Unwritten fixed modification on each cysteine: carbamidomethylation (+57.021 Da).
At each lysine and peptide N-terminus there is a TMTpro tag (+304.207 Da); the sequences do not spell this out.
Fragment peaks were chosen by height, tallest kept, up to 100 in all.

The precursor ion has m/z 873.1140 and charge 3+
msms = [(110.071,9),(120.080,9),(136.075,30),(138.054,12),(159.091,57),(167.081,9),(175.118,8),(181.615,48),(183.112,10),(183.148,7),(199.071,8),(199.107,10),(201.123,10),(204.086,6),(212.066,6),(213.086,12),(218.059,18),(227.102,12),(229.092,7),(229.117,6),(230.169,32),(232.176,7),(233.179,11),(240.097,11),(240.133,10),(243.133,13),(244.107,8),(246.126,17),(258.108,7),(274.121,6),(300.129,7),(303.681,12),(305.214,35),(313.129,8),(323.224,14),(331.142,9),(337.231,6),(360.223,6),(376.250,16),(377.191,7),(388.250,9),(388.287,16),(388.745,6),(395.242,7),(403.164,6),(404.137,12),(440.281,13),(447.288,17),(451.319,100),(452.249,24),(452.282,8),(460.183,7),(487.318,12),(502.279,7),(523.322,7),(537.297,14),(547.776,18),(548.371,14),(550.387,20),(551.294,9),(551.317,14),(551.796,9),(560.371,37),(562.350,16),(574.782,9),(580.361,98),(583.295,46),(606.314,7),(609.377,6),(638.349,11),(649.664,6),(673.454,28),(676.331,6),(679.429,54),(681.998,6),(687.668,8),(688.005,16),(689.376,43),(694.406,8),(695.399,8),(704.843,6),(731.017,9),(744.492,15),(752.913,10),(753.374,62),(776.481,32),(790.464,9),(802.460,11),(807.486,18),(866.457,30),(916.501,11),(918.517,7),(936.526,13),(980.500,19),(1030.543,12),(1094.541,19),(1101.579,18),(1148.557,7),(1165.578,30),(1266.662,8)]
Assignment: M(ox)VSDINNAWGCLEQVEK (99%)
Modifications: oxidation on M1
Molecular formula: C100[13C]14H183N25[15N]4O36S2
Matched intensity: 48%
Backbone bonds with an ion: 14 of 16
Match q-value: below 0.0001
Source protein: Alpha-actinin-1 (ACTN1, P12814)
Taxon: Homo sapiens
Order not shown by the fragments: G10-L12
Annotation: y1 = 451.319, y2 = 580.361, b4 = 753.374, imm W = 159.091, y3 = 679.429, b4-CH4SO = 689.376, whole tag = 305.214, b5 = 866.457, b8 = 1165.578, b1 = 452.249, b7 = 1094.541, b6 = 980.500, b8-CH4SO = 1101.579, y4 = 807.486, y2-H2O = 562.350, b2 = 551.317, y5 = 936.526, b7-CH4SO = 1030.543, int WGC = 404.137, b2-CH4SO = 487.318, b6-CH4SO = 916.501, b3 = 638.349, b5-CH4SO = 802.460, y4-NH3 = 790.464, int GCL = 331.142, y8 = 1266.662, int NNA = 300.129, b8-NH3 = 1148.557, a2 = 523.322, int GCLE = 460.183, y5-H2O = 918.517, y4-H2O 2+ = 395.242, int CLE = 403.164

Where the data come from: Sampled organism(s): Homo sapiens. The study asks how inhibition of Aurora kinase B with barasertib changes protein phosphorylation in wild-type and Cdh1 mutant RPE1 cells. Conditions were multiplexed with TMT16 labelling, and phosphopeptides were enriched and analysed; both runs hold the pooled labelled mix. Digestion of the proteins employed trypsin. MS instrument: Orbitrap Eclipse | fragmentation: HCD.